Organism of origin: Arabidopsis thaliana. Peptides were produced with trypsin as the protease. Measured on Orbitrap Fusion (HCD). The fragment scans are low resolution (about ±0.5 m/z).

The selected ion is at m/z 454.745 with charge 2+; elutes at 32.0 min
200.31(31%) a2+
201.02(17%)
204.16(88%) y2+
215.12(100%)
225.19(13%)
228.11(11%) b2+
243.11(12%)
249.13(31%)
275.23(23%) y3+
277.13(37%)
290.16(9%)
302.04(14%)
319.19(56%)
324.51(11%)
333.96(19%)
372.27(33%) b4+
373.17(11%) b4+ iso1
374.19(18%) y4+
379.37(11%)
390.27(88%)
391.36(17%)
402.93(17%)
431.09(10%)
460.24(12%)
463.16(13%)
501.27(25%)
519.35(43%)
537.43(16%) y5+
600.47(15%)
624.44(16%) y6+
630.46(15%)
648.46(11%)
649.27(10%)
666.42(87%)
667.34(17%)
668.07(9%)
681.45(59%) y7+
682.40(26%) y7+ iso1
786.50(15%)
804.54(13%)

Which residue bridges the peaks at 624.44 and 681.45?
They sit 57.01 apart, and that matches glycine (G) (residue mass 57.02).

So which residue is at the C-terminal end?
Lysine, K.

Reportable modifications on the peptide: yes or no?
No, none to report.

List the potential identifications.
{"NLGSYVAGK": "almost certain"}